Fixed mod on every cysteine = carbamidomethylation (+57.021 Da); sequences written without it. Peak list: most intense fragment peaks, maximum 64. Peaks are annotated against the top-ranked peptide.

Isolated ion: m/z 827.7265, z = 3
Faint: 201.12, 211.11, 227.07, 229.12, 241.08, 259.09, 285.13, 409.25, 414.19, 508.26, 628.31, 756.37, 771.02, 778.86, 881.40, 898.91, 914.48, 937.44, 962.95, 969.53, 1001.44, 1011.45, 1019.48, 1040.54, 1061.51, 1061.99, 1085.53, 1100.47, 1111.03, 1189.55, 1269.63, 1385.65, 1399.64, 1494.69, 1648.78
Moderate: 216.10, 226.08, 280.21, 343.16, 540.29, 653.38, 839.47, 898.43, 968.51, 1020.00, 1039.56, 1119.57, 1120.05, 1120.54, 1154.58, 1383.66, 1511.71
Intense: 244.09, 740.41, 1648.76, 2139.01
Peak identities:
201.12 internal VT
216.10 a2
226.08 b2-H2O
227.07 b2-NH3
229.12 internal EV
244.09 b2
280.21 y2
285.13 internal FH
343.16 b3
409.25 y3
540.29 y4
653.38 y5
740.41 y6
756.37 y13++
839.47 y7
898.43 y15++
962.95 y16++
968.51 y8
1019.48 y17++
1039.56 y9
1061.51 y18-NH3++
1111.03 y19-NH3++
1154.58 y10
1269.63 y11
1383.66 y12
1494.69 y13-NH3
1511.71 y13
1648.76 y14
2139.01 y18
Candidate sequences:
1. NEVTLEFHQNDDAEVSLMEVR(+6.02) (confidence 99%)
PTMs: a heavy SILAC label on R21 | Chemical formula: C98[13C]6H163N29O39S | Backbone bonds with an ion: 18 of 20 | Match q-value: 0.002 | Protein: FACT complex subunit SSRP1 (SSRP1, Q08945) | Residues: 144-164 | Stretches of unproven order: N1-E2, V20-R21

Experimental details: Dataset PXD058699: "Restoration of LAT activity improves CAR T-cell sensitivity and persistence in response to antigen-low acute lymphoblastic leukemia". Sample source (organism): Homo sapiens. Digestion protease: trypsin. For these measurements the instrument was Q Exactive HF-X. Multiply charged fragments may be listed at their singly charged m/z, since the data were charge-deconvoluted.